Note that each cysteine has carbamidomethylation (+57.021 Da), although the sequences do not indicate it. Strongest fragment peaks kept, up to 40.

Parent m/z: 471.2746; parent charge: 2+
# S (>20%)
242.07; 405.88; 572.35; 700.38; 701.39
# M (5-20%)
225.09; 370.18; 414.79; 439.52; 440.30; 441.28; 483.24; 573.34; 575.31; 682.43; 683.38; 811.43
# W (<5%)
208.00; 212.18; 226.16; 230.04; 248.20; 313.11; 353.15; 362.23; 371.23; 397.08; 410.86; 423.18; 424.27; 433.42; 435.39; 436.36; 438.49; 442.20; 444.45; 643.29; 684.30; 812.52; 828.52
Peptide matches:
  IQQLPNTK (0.99)
Mass error: +0.5 ppm; Bonds covered: 6 of 7; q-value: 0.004; Protein: Pyruvate dehydrogenase (Lipoamide) e1-beta chain (pdhB, Q601D8); Taxon: Mesomycoplasma hyopneumoniae; Precursor neutral mass: 940.535 Da; Specificity: one end was not made by the enzyme; Stretches of unproven order: T7-K8
Annotation: 248.20 is y2, 362.23 is y3, 572.35 is y5, 700.38 is y6, 828.52 is y7, 414.79 is y7^2, 242.07 is b2, 370.18 is b3, 483.24 is b4, 441.28 is y4-H2O, 682.43 is y6-H2O, 683.38 is y6-NH3, 811.43 is y7-NH3, 405.88 is y7-H2O^2, 225.09 is b2-NH3, 353.15 is b3-NH3, 371.23 is b3 13C, 573.34 is y5 13C, 684.30 is y6-NH3 13C, 701.39 is y6 13C, 812.52 is y7-NH3 13C

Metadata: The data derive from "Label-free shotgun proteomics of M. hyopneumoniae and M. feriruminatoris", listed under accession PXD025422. Species listed for the study: Mesomycoplasma hyopneumoniae 232 and Mycoplasma feriruminatoris. Sample conditions: strain: 232; material: cells; medium: Hayflick medium without glucose with 0.5% sodium pyruvate; time: 48 h growth. Protein digestion was performed with trypsin. For these measurements the instrument was LTQ Orbitrap Velos and fragmentation was done by CID. Fragment tolerance: 0.5 m/z.